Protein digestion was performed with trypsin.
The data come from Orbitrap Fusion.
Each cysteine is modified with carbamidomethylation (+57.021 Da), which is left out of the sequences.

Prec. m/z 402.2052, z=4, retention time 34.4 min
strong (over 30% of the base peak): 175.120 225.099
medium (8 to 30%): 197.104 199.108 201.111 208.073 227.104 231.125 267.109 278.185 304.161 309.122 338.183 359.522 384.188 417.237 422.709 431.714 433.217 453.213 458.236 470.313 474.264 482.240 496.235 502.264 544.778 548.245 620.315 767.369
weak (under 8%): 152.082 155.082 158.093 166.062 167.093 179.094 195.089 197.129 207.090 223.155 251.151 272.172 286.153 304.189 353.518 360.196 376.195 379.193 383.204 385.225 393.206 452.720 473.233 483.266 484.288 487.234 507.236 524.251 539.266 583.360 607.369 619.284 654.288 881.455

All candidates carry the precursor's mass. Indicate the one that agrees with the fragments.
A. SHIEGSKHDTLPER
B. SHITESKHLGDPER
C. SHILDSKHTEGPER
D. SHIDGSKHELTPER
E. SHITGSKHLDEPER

D (SHIDGSKHELTPER). The matched b and y ions number 7 for A, 5 for B, 6 for C, 10 for D and 6 for E.

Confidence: firm
Labelled peaks: 158.093 y1-NH3, 175.120 y1, 197.104 a2, 199.108 internal TP, 201.111 y3++, 207.090 b2-H2O, 223.155 internal HI-CO, 225.099 b2, 227.104 internal PE, 251.151 internal HI, 267.109 internal HE, 286.153 y2-H2O, 304.161 y2, 338.183 b3, 383.204 y3-H2O, 384.188 y3-NH3, 422.709 b8-H2O++, 431.714 b8++, 453.213 b4, 482.240 internal SKHE, 487.234 b9-H2O++, 496.235 b9++, 502.264 y4, 881.455 y7
Apparently also in the isolation window: IDRVVADGSNR [z=3] - 376.195 y3, 433.217 y4, 484.288 b4, 548.245 y5, 583.360 b5, 619.284 y6